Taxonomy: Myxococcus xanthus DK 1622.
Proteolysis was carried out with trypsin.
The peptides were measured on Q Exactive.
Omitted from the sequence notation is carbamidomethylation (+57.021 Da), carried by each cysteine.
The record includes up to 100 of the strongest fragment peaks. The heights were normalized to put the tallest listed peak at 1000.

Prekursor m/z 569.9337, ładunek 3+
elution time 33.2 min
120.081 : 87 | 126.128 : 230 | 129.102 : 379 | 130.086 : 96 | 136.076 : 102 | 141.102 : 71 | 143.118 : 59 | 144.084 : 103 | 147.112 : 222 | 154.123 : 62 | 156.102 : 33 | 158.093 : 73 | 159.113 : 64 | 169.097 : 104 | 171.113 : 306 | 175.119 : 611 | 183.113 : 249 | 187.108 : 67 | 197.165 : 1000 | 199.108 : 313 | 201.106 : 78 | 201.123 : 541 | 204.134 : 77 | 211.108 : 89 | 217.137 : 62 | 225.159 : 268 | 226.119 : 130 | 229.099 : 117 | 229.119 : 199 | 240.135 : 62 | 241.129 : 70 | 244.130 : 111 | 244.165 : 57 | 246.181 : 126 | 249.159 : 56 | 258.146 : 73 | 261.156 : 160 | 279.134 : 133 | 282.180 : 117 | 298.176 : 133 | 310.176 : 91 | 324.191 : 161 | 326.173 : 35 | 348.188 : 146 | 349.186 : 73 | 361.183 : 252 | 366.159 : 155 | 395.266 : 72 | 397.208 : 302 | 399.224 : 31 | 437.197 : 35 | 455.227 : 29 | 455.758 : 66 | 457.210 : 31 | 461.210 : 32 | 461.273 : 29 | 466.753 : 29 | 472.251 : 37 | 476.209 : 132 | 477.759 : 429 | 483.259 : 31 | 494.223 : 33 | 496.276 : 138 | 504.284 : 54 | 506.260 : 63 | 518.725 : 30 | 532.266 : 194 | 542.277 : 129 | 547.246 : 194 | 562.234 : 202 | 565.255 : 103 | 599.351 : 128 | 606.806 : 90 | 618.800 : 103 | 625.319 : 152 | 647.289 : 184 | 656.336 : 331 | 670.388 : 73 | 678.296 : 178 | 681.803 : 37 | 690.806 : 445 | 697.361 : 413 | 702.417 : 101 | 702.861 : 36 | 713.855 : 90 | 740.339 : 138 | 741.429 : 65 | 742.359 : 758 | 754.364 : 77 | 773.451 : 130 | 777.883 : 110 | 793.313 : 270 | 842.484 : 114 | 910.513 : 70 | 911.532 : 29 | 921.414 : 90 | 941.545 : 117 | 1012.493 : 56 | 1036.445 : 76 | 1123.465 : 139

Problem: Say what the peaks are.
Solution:
175.119  y1 +R
361.183  y3 +AD
476.209  y4 +D
547.246  y5 +A
678.296  y6 +M
793.313  y7 +D
921.414  y8 +K
461.210  y8++
1036.445  y9 +D
518.725  y9++
1123.465  y10 +S
562.234  y10++
647.289  y12++ +GL
690.806  y13++ +S
740.339  y14++ +V
229.119  b2 +EV
158.093  y1-NH3
681.803  y13-H2O++
211.108  b2-H2O
310.176  b3-H2O
397.208  b4-H2O
1012.493  b10-H2O
201.123  a2
226.119  internal VSG-H2O
240.135  internal SGL-H2O
244.130  internal VSG
258.146  internal SGL

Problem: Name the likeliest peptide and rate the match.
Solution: EVVSGLSDKDMADADR
Certainty: near certain

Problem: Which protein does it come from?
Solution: Lysine--tRNA ligase (lysS, Q1D380), residues 341 to 356.

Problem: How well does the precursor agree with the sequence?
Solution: +0.7 ppm, based on a calculated m/z of 569.9333.

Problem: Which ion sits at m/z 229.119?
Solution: m/z 229.119: b2, the first 2 residues (EV), charge 1+.

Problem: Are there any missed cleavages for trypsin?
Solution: Yes, 1: after K9.